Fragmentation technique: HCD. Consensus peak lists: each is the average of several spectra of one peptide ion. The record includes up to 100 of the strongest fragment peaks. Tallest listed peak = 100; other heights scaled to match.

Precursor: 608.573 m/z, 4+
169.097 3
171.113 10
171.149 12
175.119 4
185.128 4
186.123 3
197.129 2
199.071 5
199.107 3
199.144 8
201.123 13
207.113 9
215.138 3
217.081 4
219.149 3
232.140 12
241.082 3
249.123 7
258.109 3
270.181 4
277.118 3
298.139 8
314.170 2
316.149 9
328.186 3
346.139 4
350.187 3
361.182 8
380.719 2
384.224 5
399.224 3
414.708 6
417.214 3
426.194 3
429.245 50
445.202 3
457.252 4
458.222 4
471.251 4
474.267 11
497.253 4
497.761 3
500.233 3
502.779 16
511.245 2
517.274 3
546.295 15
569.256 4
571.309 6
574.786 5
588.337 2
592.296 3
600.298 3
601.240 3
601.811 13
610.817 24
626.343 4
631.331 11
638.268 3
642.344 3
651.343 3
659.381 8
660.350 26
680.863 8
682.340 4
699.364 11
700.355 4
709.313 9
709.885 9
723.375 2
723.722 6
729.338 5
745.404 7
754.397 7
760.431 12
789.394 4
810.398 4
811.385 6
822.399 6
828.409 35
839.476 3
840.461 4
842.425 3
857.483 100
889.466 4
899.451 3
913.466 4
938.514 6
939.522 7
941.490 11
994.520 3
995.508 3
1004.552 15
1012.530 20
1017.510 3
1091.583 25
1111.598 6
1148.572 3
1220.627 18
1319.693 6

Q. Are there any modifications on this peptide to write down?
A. Yes, namely carboxymethylation on K17.

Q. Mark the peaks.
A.
y1	175.12
y2	232.14
y3	361.18
y4	474.27
b4	458.22
b5	571.31
b6	699.36
b6²⁺	350.19
b7	828.41
b7²⁺	414.71
b8	941.49
b8²⁺	471.25
b9	1012.53
b10	1111.60
y7-H2O	840.46
b6-NH3	682.34
b7-H2O	810.40
b7-NH3	811.39
b9-H2O	994.52
b9-NH3	995.51
b9-H2O²⁺	497.76
internal AVV	270.18
internal VES-H2O	298.14
internal ELA	314.17
internal VES	316.15
internal VVE	328.19
internal AVVE	399.22

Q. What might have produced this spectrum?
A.
  VKDDLQELAVVESFPTK(+58.01)IEGR	very high, 99%

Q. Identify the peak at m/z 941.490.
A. m/z 941.490 is assigned as b8, that is, the first 8 residues (VKDDLQEL), charge 1+.

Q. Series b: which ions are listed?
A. b4, b5, b6, b7, b8, b9 and b10.